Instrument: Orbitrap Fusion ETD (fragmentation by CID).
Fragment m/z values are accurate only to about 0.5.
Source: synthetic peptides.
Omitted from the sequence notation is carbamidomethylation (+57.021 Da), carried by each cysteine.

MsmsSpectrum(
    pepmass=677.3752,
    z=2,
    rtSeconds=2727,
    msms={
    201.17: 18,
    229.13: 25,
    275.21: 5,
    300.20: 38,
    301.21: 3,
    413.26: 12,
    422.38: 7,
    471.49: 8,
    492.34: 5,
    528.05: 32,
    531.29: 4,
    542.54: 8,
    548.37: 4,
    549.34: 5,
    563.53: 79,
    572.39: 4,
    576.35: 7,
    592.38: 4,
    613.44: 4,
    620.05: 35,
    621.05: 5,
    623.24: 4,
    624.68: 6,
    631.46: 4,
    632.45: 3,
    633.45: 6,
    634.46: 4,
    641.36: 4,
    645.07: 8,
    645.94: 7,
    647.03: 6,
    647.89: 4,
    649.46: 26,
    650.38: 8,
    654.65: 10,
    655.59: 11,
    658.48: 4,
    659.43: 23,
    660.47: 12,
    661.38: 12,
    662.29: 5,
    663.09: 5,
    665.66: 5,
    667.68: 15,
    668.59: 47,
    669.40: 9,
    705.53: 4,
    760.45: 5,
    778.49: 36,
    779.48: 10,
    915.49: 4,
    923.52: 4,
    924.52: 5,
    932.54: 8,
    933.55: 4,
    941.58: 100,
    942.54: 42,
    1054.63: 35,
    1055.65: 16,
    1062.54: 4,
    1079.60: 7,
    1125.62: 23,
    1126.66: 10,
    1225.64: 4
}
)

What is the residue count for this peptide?
11 residues long.

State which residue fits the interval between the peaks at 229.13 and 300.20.
Gap of 71.07 observed, consistent with residue mass 71.04 for alanine (A).

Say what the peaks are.
y(2)+ +KK = 275.21; y(3)+ +F = 422.38; y(5)+ +NL = 649.46; y(6)+ +E = 778.49; y(7)+ +Y = 941.58; y(7)++ = 471.49; y(8)+ +L = 1054.63; y(8)++ = 528.05; y(9)+ +A = 1125.62; y(9)++ = 563.53; y(10)++ +L = 620.05; b(2)+ +DL = 229.13; b(3)+ +A = 300.20; b(4)+ +L = 413.26; b(5)+ +Y = 576.35; b(6)+ +E = 705.53; b(8)+ +NL = 932.54; b(9)+ +F = 1079.60; y(5)-H2O+ = 631.46; y(6)-H2O+ = 760.45; y(7)-H2O+ = 923.52; y(7)-NH3+ = 924.52; b(8)-NH3+ = 915.49; b(9)-NH3+ = 1062.54; a(2)+ = 201.17; a(5)+ = 548.37; prec-H2O++ = 668.59; y(5)+ isotope = 650.38; y(6)+ isotope = 779.48; b(8)+ isotope = 933.55; y(7)+ isotope = 942.54; y(8)+ isotope = 1055.65; y(9)+ isotope = 1126.66

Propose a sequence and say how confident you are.
1. DLALYENLFKK (99%)

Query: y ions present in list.
y2, y3, y5, y6, y7, y8, y9 and y10.

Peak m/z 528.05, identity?
mz=528.05; ion=y(8)++; description=the last 8 residues (LYENLFKK), charge 2+

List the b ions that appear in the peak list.
b2, b3, b4, b5, b6, b8 and b9.

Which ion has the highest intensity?
Assignment for m/z 941.58: y(7)+, i.e. the last 7 residues (YENLFKK), charge 1+.